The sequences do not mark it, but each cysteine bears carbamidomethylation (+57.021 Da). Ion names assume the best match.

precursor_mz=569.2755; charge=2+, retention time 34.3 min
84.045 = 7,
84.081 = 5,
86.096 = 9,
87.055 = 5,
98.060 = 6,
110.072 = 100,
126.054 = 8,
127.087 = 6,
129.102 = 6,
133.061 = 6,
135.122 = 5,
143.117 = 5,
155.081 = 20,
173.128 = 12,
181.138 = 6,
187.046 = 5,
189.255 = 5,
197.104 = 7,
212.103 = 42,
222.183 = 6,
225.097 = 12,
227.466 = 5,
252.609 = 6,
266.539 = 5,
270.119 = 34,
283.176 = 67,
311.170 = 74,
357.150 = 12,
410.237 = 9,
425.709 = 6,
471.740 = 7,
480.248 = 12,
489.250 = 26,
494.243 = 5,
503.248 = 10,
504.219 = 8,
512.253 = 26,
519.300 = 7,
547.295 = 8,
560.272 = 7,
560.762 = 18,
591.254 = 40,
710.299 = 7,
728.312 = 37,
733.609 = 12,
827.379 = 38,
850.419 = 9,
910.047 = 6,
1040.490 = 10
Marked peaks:
133.061: y1
270.119: y2
357.150: y3
504.219: y4
591.254: y5
728.312: y6
827.379: y7
1040.490: y10
155.081: b2
212.103: b3
311.170: b4
410.237: b5
547.295: b6
503.248: b10++
710.299: y6-H2O
850.419: b9-H2O
425.709: b9-H2O++
494.243: b10-H2O++
127.087: a2
283.176: a4
519.300: a6
560.272: p-H2O++
560.762: p-NH3++
197.104: int HS-CO
225.097: int HS
87.055: imm. N
110.072: imm. H
Ranking:
1. PGGVVHSFSHN [very strong, 99%]
Modified residues: none; Chemical formula: C50H72N16O15; Monoisotopic mass: 1136.5363 Da; Mass error: +0.1 ppm; Share of listed intensity explained: 76%; Cleavages seen: 10 of 10; Protein match: Myeloid-derived growth factor (MYDGF, Q969H8); Position in protein: 44-54; Taxon: Homo sapiens

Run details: The sample was prepared from Homo sapiens. Recorded for this sample: strain: HCA2-hTert; material: primary fibroblasts; genotype: ATG7 knockout; treatment: heavy SILAC labeling (13C6 Arg, 13C6 Lys); time: 6 days of labeling; medium: SILAC MEM with 15% dialyzed FBS; setting: confluent quiescent culture. Note that fragmentation was by HCD.